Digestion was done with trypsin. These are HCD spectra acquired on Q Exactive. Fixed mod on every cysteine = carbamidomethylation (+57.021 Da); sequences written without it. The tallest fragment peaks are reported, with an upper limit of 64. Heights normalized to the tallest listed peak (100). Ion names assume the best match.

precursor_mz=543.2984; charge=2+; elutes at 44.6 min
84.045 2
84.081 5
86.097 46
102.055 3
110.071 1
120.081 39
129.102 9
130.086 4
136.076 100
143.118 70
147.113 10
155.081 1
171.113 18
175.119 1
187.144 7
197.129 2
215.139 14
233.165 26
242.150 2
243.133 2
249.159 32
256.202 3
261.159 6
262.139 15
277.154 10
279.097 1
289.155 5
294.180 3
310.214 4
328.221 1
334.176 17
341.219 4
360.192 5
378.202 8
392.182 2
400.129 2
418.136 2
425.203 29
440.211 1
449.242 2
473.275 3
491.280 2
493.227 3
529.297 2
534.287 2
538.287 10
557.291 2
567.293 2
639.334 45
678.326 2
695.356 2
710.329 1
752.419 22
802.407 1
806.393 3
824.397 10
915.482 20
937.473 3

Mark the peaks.
147.113 (y1), 262.139 (y2), 425.203 (y3), 538.287 (y4), 639.334 (y5), 752.419 (y6), 915.482 (y7), 171.113 (b2), 334.176 (b3), 129.102 (y1-H2O), 130.086 (y1-NH3), 449.242 (y7-H2O^2), 143.118 (a2), 534.287 (prec-H2O^2), 187.144 (int(IT-CO)), 197.129 (int(IT-H2O)), 215.139 (int(IT)), 249.159 (int(LY-CO)), 277.154 (int(LY)), 279.097 (int(YD)), 310.214 (int(ITI-H2O)), 328.221 (int(ITI)), 360.192 (int(YIT-H2O)), 378.202 (int(YIT)), 392.182 (int(IYD)), 493.227 (int(TIYD)), 84.081 (immonium K-NH3), 86.097 (immonium L/I), 136.076 (immonium Y)

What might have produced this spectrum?
GLYITIYDK, probability 99%